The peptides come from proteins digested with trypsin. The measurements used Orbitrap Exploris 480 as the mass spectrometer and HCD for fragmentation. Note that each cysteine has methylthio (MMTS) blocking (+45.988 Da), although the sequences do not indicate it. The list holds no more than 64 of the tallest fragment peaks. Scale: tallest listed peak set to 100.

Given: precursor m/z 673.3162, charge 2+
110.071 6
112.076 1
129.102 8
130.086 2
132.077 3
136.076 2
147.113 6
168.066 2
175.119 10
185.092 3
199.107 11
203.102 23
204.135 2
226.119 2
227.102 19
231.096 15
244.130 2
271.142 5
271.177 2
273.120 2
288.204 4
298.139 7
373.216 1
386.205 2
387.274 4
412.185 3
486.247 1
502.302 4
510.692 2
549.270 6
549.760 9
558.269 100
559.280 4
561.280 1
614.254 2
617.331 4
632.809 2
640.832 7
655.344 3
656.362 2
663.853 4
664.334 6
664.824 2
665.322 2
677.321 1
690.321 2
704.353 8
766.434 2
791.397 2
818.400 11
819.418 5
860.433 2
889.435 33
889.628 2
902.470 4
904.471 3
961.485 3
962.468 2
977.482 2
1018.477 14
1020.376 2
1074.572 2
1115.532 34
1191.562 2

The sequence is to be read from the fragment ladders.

For precursor m/z 673.3162 and charge 2+: neutral mass 1344.618 Da.

The y ions, taken from the C-terminus, build up from water plus a proton (19.018):
y1 175.119: +156.101 = R
y2 288.204: +113.085 = L/I
y3 387.274: +99.070 = V
y4 502.302: +115.028 = D
y5 617.331: +115.029 = D
y6 704.353: +87.022 = S
y7 818.400: +114.047 = N
y8 889.435: +71.035 = A
y9 1018.477: +129.042 = E
y10 1115.532: +97.055 = P
Going from the last y ion to the whole peptide (MH+): 230.09 = maybe E + T, or M + V; order not shown

These steps get as far as [gap 230.09]PEANSDDVLR, leaving the gaps open. Any L could be I.

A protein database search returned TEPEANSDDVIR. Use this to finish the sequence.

230.09 = TE (calculated 230.090)
The whole peptide comes to 1344.616 Da, against 1344.618 measured.

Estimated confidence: 99%
What each peak is:
  175.119 y1
  288.204 y2
  387.274 y3
  502.302 y4
  617.331 y5
  704.353 y6
  818.400 y7
  889.435 y8
  1018.477 y9
  1115.532 y10
  558.269 y10^2
  231.096 b2
  271.177 y2-NH3
  549.270 y10-H2O^2
  549.760 y10-NH3^2
  203.102 a2
  199.107 internal EP-CO
  227.102 internal EP
  273.120 internal ANS
  298.139 internal PEA
  412.185 internal PEAN